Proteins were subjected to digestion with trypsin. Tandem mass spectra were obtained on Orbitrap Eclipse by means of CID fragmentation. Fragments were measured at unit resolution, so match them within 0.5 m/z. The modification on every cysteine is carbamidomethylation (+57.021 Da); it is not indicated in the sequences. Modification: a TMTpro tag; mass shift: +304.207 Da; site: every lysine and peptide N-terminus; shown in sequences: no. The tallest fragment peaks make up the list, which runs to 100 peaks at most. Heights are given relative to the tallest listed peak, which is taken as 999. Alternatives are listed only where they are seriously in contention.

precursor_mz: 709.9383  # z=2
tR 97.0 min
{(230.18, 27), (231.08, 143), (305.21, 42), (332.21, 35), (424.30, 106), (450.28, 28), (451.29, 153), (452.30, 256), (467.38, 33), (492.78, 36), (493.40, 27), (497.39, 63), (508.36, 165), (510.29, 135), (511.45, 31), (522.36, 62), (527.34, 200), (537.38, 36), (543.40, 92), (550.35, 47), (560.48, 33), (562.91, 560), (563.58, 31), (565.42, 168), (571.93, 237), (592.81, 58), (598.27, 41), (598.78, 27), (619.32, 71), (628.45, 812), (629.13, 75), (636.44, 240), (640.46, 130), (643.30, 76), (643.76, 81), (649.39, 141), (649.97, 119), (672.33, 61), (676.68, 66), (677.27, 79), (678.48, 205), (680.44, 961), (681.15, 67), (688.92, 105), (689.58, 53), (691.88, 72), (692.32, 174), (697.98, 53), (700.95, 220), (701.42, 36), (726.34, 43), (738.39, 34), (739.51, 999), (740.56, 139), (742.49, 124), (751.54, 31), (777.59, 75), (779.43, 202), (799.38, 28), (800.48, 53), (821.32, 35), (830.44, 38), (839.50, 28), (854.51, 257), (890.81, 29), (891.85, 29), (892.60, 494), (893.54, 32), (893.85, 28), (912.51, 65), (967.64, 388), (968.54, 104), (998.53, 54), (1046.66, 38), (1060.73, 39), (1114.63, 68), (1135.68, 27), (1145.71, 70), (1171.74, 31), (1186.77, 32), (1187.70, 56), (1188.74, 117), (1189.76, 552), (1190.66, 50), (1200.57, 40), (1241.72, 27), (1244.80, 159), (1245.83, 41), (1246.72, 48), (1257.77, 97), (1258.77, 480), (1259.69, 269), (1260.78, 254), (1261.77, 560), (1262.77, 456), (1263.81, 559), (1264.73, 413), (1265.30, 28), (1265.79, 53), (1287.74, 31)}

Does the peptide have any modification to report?
Modifications to report: none.

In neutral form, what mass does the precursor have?
It comes to 1417.862 Da, via (m/z − 1.00728) × 2.

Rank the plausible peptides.
FLDVLPGVVR
P(correct): 99%
Other possibilities: none found

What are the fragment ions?
424.30 a1
452.30 b1
510.29 y5-NH3
511.45 y5-NH3 iso1
527.34 y5
537.38 a2
565.42 b2
640.46 y6
680.44 b3
700.95 parent-H2O++
739.51 y7
740.56 y7 iso1
751.54 a4
779.43 b4
854.51 y8
892.60 b5
893.54 b5 iso1
967.64 y9
968.54 y9 iso1
1046.66 b7
1145.71 b8
1244.80 b9
1245.83 b9 iso1

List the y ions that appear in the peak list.
y5, y6, y7, y8 and y9.